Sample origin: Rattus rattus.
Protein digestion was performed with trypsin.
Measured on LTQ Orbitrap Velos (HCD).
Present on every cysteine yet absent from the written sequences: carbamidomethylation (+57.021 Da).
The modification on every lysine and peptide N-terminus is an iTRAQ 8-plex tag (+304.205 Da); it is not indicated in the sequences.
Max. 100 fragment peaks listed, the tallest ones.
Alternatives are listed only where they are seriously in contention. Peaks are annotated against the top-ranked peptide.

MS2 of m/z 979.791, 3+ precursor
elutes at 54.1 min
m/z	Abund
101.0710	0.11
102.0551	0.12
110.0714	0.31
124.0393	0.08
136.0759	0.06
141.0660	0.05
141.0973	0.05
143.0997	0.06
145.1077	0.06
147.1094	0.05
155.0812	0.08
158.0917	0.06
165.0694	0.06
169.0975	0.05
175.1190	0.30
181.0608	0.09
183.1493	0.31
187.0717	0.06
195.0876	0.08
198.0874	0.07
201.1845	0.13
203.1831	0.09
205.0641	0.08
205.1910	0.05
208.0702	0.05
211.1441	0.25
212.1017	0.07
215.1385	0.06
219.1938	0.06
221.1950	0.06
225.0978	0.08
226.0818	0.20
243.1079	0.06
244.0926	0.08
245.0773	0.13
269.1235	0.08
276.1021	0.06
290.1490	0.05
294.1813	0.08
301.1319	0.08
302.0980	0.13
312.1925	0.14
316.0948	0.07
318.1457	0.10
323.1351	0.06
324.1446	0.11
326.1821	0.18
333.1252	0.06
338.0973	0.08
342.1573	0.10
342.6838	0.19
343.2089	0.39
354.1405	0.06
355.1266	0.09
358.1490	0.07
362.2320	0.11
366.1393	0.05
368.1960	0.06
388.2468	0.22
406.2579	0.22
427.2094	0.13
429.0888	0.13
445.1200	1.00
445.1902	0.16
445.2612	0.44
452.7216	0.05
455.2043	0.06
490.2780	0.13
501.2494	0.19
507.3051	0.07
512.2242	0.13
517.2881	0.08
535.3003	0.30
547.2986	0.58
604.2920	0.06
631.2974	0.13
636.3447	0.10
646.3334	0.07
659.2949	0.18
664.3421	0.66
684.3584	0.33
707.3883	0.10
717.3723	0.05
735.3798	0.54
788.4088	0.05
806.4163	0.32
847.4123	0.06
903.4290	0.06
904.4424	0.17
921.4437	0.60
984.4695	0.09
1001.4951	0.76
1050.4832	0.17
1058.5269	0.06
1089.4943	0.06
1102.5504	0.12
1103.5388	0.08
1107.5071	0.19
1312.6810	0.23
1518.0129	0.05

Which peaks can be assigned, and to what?
101.0710: immonium Q
102.0551: immonium E
110.0714: immonium H
136.0759: immonium Y
155.0812: PG internal
158.0917: y1-NH3+
169.0975: PA internal
175.1190: y1+
183.1493: PL-CO internal
187.0717: AD internal
195.0876: HG internal
205.0641: GM[Oxidation] internal
211.1441: PL internal
215.1385: LT internal
226.0818: NE-H2O internal
243.1079: QN internal
244.0926: NE internal
245.0773: DE internal
276.1021: M[Oxidation]Q internal
294.1813: PLT-H2O internal
301.1319: YH internal
302.0980: DEG internal
312.1925: PLT internal
318.1457: PGY internal
326.1821: y3-NH3+
333.1252: GM[Oxidation]Q internal
342.1573: HGF internal
342.6838: y6++
343.2089: y3+
358.1490: GYH internal
406.2579: b1+
452.7216: y8++
455.2043: PGYH internal
490.2780: y4+
501.2494: y9++
507.3051: a2+
512.2242: PGYHG internal
517.2881: b2-H2O+
535.3003: b2+
547.2986: y5+
636.3447: a3+
646.3334: b3-H2O+
659.2949: PGYHGF internal
664.3421: b3+
684.3584: y6+
707.3883: a4+
717.3723: b4-H2O+
735.3798: b4+
788.4088: b5-H2O+
806.4163: b5+
847.4123: y7+
903.4290: b6-H2O+
904.4424: y8+
921.4437: b6+
984.4695: y9-NH3+
1001.4951: y9+
1050.4832: b7+
1089.4943: b8-H2O+
1102.5504: y10+
1103.5388: y10+ M+1
1107.5071: b8+
1312.6810: y12+

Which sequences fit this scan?
TEEAADEGM[Oxidation]QNEPLTPGYHGFPAR, very high, 99%

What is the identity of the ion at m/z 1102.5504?
The ion y10+ accounts for m/z 1102.5504: the last 10 residues (TPGYHGFPAR), charge 1+.

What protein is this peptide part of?
RNA binding protein fox-1 homolog (Rbfox2, A6HSF3, Rattus norvegicus), residues 51 to 74.